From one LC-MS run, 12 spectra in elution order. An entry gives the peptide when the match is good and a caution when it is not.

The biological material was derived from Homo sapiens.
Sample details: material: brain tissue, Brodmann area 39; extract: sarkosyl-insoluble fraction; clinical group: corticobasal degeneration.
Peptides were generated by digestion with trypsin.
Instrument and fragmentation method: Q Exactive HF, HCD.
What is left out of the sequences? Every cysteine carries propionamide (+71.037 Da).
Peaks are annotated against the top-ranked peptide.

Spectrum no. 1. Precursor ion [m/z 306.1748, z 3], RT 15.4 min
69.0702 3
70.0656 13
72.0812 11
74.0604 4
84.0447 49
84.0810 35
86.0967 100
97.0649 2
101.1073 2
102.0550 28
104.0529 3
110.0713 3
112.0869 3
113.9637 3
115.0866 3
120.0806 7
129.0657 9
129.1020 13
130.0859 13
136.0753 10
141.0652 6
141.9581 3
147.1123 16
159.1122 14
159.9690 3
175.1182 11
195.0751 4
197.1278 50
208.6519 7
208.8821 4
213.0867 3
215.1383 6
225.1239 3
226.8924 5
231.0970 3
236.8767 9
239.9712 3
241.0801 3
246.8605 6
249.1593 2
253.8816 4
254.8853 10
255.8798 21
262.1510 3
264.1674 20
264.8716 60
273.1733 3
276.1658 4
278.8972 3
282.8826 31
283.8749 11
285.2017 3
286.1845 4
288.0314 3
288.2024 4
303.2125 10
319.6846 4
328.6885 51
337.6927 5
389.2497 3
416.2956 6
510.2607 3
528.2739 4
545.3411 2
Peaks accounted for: 147.1123 [y1], 74.0604 [y1(2+)], 303.2125 [y2], 416.2956 [y3], 208.6519 [y3(2+)], 545.3411 [y4], 273.1733 [y4(2+)], 337.6927 [y5(2+)], 129.1020 [y1-H2O], 130.0859 [y1-NH3], 285.2017 [y2-H2O], 286.1845 [y2-NH3], 264.1674 [y4-H2O(2+)], 328.6885 [y5-H2O(2+)], 225.1239 [b2-H2O], 102.0550 [a1], 215.1383 [a2], 528.2739 [EEIR internal], 84.0447 [E-H2O immonium], 84.0810 [K-NH3 immonium], 86.0967 [L/I immonium], 101.1073 [K immonium], 112.0869 [R-NH3 immonium]
Best candidate: ELEEIRK
Confidence in the match: 95%

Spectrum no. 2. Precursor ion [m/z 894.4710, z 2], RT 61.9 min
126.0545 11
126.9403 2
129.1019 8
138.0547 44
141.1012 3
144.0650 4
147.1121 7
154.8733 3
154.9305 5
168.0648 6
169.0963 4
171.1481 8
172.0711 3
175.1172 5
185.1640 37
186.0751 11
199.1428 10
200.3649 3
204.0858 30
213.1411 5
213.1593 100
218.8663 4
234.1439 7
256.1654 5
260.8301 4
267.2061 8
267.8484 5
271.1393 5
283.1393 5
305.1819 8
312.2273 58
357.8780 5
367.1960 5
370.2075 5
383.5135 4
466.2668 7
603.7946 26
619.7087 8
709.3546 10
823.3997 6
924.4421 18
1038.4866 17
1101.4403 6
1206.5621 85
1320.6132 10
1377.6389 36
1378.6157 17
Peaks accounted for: no ion series assigned
Best candidate: not identified

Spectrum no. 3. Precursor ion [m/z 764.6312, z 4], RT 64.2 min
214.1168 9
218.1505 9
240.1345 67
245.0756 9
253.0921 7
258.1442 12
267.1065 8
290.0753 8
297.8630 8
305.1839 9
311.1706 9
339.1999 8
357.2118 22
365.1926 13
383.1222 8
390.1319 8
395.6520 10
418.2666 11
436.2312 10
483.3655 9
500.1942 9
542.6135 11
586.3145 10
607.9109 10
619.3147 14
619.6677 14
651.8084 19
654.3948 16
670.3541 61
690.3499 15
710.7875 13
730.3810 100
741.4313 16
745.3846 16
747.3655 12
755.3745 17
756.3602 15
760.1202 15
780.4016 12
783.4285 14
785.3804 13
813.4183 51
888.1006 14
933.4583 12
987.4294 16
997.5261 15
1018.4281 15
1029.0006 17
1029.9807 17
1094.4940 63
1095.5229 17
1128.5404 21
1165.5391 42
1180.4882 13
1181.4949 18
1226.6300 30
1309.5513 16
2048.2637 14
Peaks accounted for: 305.1839 [y3], 418.2666 [y4], 670.3541 [y6], 783.4285 [y7], 1226.6300 [y11], 813.4183 [y14(2+)], 542.6135 [y14(3+)], 1029.0006 [y17(2+)], 1128.5404 [y19(2+)], 258.1442 [b2], 357.2118 [b3], 997.5261 [b9], 933.4583 [y16-NH3(2+)], 240.1345 [b2-H2O], 339.1999 [b3-H2O]
Best candidate: EKVAQLEAQCQEPCKDTVQIHDITGK selected as M+2
Confidence in the match: 90%
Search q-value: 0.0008

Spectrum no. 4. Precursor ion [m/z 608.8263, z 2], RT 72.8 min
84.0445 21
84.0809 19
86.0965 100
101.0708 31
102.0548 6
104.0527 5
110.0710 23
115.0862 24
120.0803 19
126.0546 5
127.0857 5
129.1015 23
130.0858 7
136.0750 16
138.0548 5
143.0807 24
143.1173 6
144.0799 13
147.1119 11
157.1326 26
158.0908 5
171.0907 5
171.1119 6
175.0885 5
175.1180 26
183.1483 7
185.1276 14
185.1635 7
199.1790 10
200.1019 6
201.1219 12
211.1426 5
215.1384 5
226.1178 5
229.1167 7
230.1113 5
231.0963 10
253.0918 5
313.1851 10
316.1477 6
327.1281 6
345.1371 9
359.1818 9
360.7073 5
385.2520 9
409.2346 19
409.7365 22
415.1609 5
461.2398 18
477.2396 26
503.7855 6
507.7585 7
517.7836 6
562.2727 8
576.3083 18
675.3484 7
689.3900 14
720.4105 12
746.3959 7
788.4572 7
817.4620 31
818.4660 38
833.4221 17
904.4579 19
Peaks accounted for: 175.1180 [y1], 562.2727 [y4], 675.3484 [y5], 746.3959 [y6], 833.4221 [y7], 904.4579 [y8], 185.1276 [b2], 313.1851 [b3], 158.0908 [y1-NH3], 359.1818 [y2-H2O], 507.7585 [y9-H2O(2+)], 157.1326 [a2], 230.1113 [ASA internal], 84.0445 [Q-NH3 immonium], 86.0965 [L/I immonium], 101.0708 [Q immonium]
Best candidate: ALQASALNAW(ox)R
Confidence in the match: 70%

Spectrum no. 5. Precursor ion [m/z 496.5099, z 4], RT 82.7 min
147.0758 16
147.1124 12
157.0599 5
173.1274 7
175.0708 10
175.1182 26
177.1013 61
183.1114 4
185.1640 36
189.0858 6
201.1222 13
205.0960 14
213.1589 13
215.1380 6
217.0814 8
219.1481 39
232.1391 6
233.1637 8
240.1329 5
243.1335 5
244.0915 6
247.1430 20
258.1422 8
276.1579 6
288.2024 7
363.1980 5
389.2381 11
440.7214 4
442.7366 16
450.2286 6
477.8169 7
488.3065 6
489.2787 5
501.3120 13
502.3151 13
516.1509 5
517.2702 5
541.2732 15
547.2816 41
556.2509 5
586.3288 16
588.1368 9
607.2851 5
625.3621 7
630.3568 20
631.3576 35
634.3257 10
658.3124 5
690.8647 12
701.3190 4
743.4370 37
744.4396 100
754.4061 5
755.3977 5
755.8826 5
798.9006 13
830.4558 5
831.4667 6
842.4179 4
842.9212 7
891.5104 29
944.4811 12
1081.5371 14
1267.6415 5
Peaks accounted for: 147.1124 [y1], 276.1579 [y2], 389.2381 [y3], 488.3065 [y4], 625.3621 [y5], 754.4061 [y6], 944.4811 [y7], 1081.5371 [y8], 541.2732 [y8(2+)], 1267.6415 [y10], 634.3257 [y10(2+)], 690.8647 [y11(2+)], 798.9006 [y13(2+)], 842.4179 [y14(2+)], 213.1589 [b2], 258.1422 [y2-H2O], 185.1640 [a2], 556.2509 [VHW(kyn)E internal], 842.9212 [y14(2+) M+1]
Best candidate: VLSSSEISVHW(kyn)EHVLEK
Confidence in the match: 90%
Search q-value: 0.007

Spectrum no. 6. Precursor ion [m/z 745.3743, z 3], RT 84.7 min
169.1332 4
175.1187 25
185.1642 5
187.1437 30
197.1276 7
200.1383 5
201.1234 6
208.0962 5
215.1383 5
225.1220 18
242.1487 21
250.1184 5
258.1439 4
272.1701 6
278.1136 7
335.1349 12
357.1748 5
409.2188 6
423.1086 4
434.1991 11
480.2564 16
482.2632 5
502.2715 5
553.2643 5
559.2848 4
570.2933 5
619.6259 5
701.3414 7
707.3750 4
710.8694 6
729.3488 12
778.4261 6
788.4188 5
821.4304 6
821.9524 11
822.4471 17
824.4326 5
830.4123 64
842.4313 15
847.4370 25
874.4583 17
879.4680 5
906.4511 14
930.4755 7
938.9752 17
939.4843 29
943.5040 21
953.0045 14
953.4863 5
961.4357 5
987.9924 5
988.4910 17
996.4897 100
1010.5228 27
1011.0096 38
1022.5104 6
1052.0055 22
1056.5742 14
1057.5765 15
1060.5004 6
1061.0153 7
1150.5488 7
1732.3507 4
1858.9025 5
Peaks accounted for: 175.1187 [y1], 409.2188 [y3], 480.2564 [y4], 707.3750 [y6], 821.4304 [y7], 1150.5488 [y10], 874.4583 [y15(2+)], 938.9752 [y16(2+)], 996.4897 [y17(2+)], 242.1487 [b2], 357.1748 [b3], 930.4755 [y16-NH3(2+)], 1052.0055 [y18-NH3(2+)], 225.1220 [b2-NH3], 939.4843 [y16(2+) M+1]
Best candidate: LQDETNLRLEAENNLAAYR selected as M+1
Confidence in the match: 90%

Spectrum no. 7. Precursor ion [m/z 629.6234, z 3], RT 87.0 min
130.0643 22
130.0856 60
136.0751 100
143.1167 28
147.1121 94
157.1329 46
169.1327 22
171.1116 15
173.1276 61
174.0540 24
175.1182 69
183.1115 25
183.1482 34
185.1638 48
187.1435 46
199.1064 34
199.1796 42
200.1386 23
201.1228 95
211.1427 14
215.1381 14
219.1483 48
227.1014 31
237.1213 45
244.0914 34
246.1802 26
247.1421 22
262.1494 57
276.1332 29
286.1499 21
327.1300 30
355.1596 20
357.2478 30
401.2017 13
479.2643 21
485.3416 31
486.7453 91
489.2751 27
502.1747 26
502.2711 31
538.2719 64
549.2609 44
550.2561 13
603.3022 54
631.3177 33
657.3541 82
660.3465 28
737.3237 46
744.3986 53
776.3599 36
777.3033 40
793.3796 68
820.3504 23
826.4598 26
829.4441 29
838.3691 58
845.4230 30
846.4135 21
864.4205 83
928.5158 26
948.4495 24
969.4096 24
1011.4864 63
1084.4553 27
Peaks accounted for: 175.1182 [y1], 262.1494 [y2], 549.2609 [y5], 737.3237 [y7], 838.3691 [y8], 215.1381 [b2], 820.3504 [y8-H2O], 187.1435 [a2]
Best candidate: ITENIGCVM(ox)TGMTADSR selected as M+1
Confidence in the match: 90%
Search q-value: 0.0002

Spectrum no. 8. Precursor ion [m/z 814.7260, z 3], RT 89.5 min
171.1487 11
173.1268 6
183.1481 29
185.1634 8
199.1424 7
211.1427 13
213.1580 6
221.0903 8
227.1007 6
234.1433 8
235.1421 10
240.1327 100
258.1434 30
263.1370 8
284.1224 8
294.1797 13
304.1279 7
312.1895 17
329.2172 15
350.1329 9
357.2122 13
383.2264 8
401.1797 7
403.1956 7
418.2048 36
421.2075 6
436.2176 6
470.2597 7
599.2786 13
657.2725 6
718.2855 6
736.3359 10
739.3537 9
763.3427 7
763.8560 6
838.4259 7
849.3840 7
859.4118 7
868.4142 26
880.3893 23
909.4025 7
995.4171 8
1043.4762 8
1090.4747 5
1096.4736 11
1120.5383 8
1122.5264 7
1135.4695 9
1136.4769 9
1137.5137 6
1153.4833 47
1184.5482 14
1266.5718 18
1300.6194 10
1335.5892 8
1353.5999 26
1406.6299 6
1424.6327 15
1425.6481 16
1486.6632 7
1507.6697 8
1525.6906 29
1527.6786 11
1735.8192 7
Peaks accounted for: 1096.4736 [y9], 258.1434 [y2-H2O], 421.2075 [y3-H2O], 859.4118 [b15-H2O(2+)]
Best candidate: M(ox)FLRTREPALDGGFQMHYEK
Confidence in the match: 25%

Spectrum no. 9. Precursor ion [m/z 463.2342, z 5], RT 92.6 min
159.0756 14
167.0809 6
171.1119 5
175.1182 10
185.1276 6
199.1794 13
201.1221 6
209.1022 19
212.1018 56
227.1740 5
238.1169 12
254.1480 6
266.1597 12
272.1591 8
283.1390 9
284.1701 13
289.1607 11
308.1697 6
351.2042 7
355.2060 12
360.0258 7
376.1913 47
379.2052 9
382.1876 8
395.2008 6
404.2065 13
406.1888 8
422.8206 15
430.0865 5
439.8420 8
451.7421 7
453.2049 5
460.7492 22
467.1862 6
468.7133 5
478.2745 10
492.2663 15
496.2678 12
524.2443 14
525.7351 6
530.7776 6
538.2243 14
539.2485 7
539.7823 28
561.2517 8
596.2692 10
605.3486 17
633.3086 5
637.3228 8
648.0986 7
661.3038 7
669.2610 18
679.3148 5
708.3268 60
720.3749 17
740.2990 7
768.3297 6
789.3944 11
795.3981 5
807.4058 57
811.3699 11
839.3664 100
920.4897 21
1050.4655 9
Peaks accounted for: 284.1701 [y2], 355.2060 [y3], 492.2663 [y4], 605.3486 [y5], 720.3749 [y6], 807.4058 [y7], 404.2065 [y7(2+)], 920.4897 [y8], 460.7492 [y8(2+)], 496.2678 [y9(2+)], 539.7823 [y10(2+)], 171.1119 [b2], 379.2052 [b4], 478.2745 [b5], 708.3268 [b7], 839.3664 [b8], 468.7133 [b9(2+)], 1050.4655 [b10], 525.7351 [b10(2+)], 561.2517 [b11(2+)], 661.3038 [b13(2+)], 266.1597 [y2-H2O], 789.3944 [y7-H2O], 395.2008 [y7-H2O(2+)], 451.7421 [y8-H2O(2+)], 530.7776 [y10-H2O(2+)], 811.3699 [a8], 159.0756 [SA internal], 185.1276 [AL internal], 201.1221 [LS internal], 209.1022 [AH internal], 212.1018 [PN internal], 254.1480 [ALS-H2O internal], 272.1591 [ALS internal], 283.1390 [PNA internal], 308.1697 [VAH internal], 453.2049 [SDLH internal], 467.1862 [HVDD internal]
Best candidate: AVAHVDDMPNALSALSDLHAHK
Confidence in the match: 99%
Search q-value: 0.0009

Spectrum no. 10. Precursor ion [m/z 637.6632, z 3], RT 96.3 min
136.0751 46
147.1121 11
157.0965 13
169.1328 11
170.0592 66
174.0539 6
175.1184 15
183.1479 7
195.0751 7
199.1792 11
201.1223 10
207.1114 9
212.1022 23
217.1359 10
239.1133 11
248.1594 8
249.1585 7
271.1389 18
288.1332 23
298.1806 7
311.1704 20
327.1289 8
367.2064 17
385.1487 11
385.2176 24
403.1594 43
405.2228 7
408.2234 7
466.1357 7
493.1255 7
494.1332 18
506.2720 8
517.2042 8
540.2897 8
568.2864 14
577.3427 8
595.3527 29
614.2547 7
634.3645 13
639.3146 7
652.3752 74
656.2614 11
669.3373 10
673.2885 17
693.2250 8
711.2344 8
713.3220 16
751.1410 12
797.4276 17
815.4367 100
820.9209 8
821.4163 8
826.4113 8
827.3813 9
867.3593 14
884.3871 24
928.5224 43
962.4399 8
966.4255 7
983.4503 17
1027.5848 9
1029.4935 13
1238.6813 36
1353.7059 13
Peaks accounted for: 147.1121 [y1], 248.1594 [y2], 385.2176 [y3], 595.3527 [y5], 298.1806 [y5(2+)], 652.3752 [y6], 815.4367 [y7], 408.2234 [y7(2+)], 928.5224 [y8], 1027.5848 [y9], 1238.6813 [y11], 1353.7059 [y12], 820.9209 [y14(2+)], 157.0965 [b2], 271.1389 [b3], 673.2885 [b6], 884.3871 [b8], 983.4503 [b9], 367.2064 [y3-H2O], 577.3427 [y5-H2O], 634.3645 [y6-H2O], 797.4276 [y7-H2O], 656.2614 [b6-NH3], 867.3593 [b8-NH3], 966.4255 [b9-NH3], 212.1022 [NP internal], 239.1133 [HT internal], 288.1332 [PW(kyn) internal], 311.1704 [PNV internal], 327.1289 [DPN internal], 403.1594 [PW(kyn)D internal], 405.2228 [GPLH internal], 517.2042 [NPW(kyn)D internal], 614.2547 [PW(kyn)DPN internal], 713.3220 [PW(kyn)DPNV internal], 136.0751 [Y immonium], 821.4163 [y14(2+) M+1]
Best candidate: VGNPW(kyn)DPNVLYGPLHTK
Confidence in the match: 90%
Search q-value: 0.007

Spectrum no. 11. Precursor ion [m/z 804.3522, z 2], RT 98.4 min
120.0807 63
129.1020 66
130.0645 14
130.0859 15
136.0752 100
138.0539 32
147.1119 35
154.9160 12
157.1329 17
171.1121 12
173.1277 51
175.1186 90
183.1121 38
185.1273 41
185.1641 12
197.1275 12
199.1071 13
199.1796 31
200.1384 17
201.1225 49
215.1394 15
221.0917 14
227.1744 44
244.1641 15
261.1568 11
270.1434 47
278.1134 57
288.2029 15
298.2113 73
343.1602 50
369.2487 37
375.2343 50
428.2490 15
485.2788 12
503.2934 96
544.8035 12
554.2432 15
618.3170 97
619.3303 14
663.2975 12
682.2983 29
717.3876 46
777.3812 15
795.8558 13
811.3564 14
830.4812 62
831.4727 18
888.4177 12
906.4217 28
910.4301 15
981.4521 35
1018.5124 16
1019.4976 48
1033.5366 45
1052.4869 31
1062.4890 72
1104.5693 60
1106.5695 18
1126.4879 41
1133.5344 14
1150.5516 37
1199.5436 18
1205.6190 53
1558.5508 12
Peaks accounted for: 147.1119 [y1], 554.2432 [y4], 682.2983 [y6], 811.3564 [y7], 910.4301 [y8], 981.4521 [y9], 1052.4869 [y10], 1199.5436 [y11], 221.0917 [b2], 278.1134 [b3], 129.1020 [y1-H2O], 130.0859 [y1-NH3], 795.8558 [precursor-NH3(2+)], 120.0807 [F immonium], 136.0752 [Y immonium]
Best candidate: YGGMFAAVEGAYEN(deam)K
Confidence in the match: 70%

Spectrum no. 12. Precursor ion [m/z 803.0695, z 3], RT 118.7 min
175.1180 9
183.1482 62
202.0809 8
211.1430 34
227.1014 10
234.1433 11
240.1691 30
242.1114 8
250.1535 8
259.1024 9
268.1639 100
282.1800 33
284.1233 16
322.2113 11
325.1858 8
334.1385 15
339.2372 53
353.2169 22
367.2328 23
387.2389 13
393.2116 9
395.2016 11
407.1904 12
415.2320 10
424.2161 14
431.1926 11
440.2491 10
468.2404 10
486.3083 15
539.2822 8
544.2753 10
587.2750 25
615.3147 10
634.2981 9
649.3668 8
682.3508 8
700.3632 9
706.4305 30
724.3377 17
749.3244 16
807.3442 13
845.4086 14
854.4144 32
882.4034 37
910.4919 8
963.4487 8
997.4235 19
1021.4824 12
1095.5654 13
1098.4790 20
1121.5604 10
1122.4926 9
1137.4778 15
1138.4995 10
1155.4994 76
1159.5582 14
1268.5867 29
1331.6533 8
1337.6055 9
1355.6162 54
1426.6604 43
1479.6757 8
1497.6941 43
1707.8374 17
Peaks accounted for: 234.1433 [y2], 424.2161 [y3], 587.2750 [y4], 724.3377 [y5], 882.4034 [y7], 997.4235 [y8], 1098.4790 [y9], 1155.4994 [y10], 1268.5867 [y11], 1355.6162 [y12], 1426.6604 [y13], 1497.6941 [y14], 1707.8374 [y16], 854.4144 [y16(2+)], 268.1639 [b3], 367.2328 [b4], 700.3632 [b7], 910.4919 [b9], 407.1904 [y3-NH3], 1137.4778 [y10-H2O], 1337.6055 [y12-H2O], 1479.6757 [y14-H2O], 845.4086 [y16-H2O(2+)], 250.1535 [b3-H2O], 682.3508 [b7-H2O], 240.1691 [a3], 339.2372 [a4], 183.1482 [PL-CO internal], 211.1430 [PL internal], 227.1014 [EP internal], 282.1800 [PIA internal], 284.1233 [GEP internal], 334.1385 [FGE internal], 353.2169 [PIAA internal], 431.1926 [FGEP internal], 440.2491 [PIAAS internal]
Best candidate: GPLVFGEPIAASLGTDGTHYW(kyn)SK
Confidence in the match: 90%
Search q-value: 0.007